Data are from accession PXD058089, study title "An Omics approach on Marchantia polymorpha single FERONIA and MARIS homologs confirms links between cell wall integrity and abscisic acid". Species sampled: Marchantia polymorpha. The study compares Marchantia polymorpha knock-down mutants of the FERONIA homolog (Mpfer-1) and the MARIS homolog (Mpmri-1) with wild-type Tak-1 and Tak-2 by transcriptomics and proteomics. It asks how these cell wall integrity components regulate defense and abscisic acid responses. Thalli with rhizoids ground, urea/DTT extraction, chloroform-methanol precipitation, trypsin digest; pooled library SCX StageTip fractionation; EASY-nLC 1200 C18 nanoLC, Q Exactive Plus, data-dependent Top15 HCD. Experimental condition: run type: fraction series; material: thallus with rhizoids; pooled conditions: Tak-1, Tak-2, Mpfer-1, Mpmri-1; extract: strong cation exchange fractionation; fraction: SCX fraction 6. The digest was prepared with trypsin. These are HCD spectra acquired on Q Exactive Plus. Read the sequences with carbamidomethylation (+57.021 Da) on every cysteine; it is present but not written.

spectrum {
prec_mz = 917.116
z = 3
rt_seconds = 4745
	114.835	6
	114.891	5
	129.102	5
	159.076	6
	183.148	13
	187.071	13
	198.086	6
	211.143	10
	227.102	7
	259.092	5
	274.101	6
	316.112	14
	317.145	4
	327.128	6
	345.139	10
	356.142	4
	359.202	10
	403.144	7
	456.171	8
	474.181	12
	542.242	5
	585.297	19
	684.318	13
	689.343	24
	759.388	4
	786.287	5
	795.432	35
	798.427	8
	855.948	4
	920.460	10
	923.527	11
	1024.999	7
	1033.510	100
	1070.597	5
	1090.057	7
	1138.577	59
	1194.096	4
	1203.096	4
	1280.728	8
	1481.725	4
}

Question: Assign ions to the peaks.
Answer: 159.076 = b2, 183.148 = internal-PL-CO, 187.071 = internal-GE, 198.086 = b3-H2O, 211.143 = internal-PL, 227.102 = internal-EP, 259.092 = internal-EE, 274.101 = internal-SGE, 316.112 = internal-GEE, 317.145 = a4, 327.128 = b4-H2O, 345.139 = b4, 356.142 = internal-EEP, 359.202 = y3, 403.144 = internal-SGEE, 456.171 = b5-H2O, 474.181 = b5, 585.297 = y5, 684.318 = b7, 795.432 = y7, 798.427 = y14 2+, 855.948 = y15 2+, 920.460 = y16 2+, 923.527 = y8, 1024.999 = y18-NH3 2+, 1033.510 = y18 2+, 1070.597 = y9, 1090.057 = y19 2+, 1138.577 = y20 2+, 1194.096 = y21-H2O 2+, 1203.096 = y21 2+, 1280.728 = y11

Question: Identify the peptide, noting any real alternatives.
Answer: ASGEEPLPEEDSNNPLFKPIPEPSR
Estimated probability: 99%
Alternative assignments: none